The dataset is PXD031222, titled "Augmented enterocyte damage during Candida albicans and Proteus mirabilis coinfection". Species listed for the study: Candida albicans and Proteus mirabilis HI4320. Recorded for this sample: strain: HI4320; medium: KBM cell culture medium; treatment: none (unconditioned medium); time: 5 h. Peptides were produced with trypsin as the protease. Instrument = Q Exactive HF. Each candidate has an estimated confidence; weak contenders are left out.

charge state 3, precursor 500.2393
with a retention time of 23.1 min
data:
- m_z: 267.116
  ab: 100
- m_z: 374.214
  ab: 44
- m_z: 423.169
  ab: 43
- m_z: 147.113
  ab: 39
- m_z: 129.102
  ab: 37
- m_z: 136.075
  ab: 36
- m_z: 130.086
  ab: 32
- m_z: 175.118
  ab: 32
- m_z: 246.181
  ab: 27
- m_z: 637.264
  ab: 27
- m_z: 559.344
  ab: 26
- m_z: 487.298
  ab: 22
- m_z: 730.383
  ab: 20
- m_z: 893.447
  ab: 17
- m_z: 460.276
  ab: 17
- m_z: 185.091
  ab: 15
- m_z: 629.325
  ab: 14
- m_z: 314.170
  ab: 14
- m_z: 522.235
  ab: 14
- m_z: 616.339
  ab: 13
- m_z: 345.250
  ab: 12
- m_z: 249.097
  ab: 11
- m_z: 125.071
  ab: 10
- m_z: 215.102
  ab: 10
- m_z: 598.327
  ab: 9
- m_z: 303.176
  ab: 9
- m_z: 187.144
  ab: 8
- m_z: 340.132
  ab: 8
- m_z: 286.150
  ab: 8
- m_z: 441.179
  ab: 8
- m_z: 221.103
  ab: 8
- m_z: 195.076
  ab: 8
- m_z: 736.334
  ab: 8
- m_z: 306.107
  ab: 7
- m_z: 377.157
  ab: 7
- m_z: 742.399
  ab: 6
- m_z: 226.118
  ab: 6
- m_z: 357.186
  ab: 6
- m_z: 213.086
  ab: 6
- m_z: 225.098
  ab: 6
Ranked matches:
1. DPQQHYNELAQR - 99%
Modified residues: none; Formula: C63H95N21O22; Theoretical neutral mass: 1497.6961 Da; Intensity explained: 34%; Bonds covered: 8 of 11; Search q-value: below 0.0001; Protein match: Phosphoglucomutase (pgm, B4ESN8); Position in protein: 428-439; Residues the ladder does not order: D1-P2, Q3-H5
Annotation: 136.075 (imm. Y) | 175.118 (y1) | 185.091 (a2) | 195.076 (b2-H2O) | 213.086 (b2) | 286.150 (y2-NH3) | 303.176 (y2) | 314.170 (int(ELA)) | 357.186 (y3-NH3) | 374.214 (y3) | 487.298 (y4) | 598.327 (y5-H2O) | 616.339 (y5) | 730.383 (y6) | 893.447 (y7)